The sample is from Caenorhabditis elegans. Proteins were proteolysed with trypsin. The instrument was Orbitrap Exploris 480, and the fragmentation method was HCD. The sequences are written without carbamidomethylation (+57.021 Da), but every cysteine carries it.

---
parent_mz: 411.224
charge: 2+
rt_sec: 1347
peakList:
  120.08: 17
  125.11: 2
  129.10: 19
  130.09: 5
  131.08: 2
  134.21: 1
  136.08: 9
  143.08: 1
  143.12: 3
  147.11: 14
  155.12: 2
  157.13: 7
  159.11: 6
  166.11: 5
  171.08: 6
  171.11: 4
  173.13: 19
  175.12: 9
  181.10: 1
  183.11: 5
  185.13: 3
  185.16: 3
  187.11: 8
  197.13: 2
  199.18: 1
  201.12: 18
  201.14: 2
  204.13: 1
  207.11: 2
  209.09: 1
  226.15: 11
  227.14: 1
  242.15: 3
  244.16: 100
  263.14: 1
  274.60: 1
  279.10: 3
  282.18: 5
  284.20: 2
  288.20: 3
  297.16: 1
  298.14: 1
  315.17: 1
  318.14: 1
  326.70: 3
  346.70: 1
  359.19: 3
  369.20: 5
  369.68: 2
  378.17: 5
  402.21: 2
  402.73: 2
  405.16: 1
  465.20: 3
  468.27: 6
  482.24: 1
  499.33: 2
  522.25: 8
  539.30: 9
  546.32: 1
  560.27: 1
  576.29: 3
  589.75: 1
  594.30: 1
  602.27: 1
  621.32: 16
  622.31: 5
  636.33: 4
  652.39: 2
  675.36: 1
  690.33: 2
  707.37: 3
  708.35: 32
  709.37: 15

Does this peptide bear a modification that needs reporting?
No, none.

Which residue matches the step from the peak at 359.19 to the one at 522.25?
Spacing 163.06 -> tyrosine (Y), residue mass 163.06.

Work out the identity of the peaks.
147.11: y1; 244.16: y2; 359.19: y3; 522.25: y4; 621.32: y5; 708.35: y6; 201.12: b2; 129.10: y1-H2O; 130.09: y1-NH3; 226.15: y2-H2O; 227.14: y2-NH3; 690.33: y6-H2O; 183.11: b2-H2O; 282.18: b3-H2O; 560.27: b5-H2O; 173.13: a2; 402.21: precursor-H2O 2+; 159.11: internal SV-CO; 187.11: internal SV; 263.14: internal VY; 279.10: internal YD; 378.17: internal VYD; 465.20: internal SVYD; 136.08: immonium Y

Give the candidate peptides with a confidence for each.
LSVYDPK (prob. 99%)

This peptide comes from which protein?
UDP-glucose 6-dehydrogenase (sqv-4, Q19905), residues 371 to 377.